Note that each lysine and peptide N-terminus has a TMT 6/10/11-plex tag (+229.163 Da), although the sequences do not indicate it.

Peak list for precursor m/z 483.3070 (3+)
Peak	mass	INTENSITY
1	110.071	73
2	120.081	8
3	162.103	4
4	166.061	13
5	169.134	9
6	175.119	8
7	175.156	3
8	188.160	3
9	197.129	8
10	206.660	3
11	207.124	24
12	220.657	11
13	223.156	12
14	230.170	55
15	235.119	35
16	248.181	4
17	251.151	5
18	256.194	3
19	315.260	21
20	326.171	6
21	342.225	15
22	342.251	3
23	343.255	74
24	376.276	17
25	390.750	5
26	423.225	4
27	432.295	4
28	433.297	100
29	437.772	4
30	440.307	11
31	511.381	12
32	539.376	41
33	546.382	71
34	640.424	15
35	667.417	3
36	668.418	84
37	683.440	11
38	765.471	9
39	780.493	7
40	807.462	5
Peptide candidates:
* LPVEPHIGK - 0.50
* LPVEPHLGK - 0.50
Mass alone cannot separate the I and L versions.
Identified fragments for the leading candidate: 110.071 [imm H] | 169.134 [int. PV-CO] | 197.129 [int. PV] | 207.124 [int. PH-CO] | 223.156 [int. HI-CO] | 230.170 [intact tag] | 235.119 [int. PH] | 251.151 [int. HI] | 315.260 [a1] | 326.171 [int. PVE] | 342.225 [y4++] | 343.255 [b1] | 376.276 [y1] | 390.750 [y5++] | 423.225 [int. PVEP] | 433.297 [y2] | 440.307 [b2] | 511.381 [a3] | 539.376 [b3] | 546.382 [y3] | 640.424 [a4] | 668.418 [b4] | 683.440 [y4] | 765.471 [b5] | 780.493 [y5]

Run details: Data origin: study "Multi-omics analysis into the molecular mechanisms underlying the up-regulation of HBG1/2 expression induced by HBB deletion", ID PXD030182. The sample derives from Homo sapiens. The sample: strain: HUDEP2; material: cells; mixed conditions: wild type and HBB knockout. Proteolysis: trypsin. The instrument was LTQ Orbitrap, and the fragmentation method was HCD.